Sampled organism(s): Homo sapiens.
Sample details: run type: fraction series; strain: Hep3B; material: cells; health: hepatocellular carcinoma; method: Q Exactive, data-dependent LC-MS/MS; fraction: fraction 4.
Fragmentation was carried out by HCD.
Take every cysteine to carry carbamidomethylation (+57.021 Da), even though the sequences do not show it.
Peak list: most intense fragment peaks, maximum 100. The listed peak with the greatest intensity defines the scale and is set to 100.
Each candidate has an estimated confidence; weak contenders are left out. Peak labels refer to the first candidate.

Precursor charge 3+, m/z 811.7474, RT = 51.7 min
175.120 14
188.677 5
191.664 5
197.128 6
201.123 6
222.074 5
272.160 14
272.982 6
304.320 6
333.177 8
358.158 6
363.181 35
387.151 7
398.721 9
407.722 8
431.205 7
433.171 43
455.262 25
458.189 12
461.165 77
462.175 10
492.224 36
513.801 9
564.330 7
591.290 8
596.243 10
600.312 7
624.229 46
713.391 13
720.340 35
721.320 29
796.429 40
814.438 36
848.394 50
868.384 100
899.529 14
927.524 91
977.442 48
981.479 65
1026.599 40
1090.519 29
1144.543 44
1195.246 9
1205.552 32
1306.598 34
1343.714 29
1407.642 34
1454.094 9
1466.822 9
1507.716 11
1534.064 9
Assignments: 175.120: y1+, 201.123: int(VT), 363.181: y3+, 387.151: int(EQE), 398.721: b7-H2O++, 407.722: b7++, 455.262: b8-H2O++, 492.224: y4+, 513.801: b9++, 564.330: b10++, 591.290: y5+, 600.312: b5+, 713.391: b6+, 720.340: y6+, 796.429: b7-H2O+, 814.438: b7+, 848.394: y7+, 899.529: a8+, 927.524: b8+, 977.442: y8+, 1026.599: b9+, 1090.519: y9+, 1205.552: y10+, 1306.598: y11+, 1343.714: b12+, 1407.642: y12+
Possible peptides: {"RTLDNLTIVTTDLEQEVEGMR": 0.99}
Elemental formula: C101H173N29O38S; Calculated mass: 2432.2217 Da; Precursor error: -0.5 ppm; Matched intensity: 56%; Protein match: Keratin, type I cytoskeletal 23 (KRT23, Q9C075); Residues whose order the peaks leave open: R1-N5, G19-M20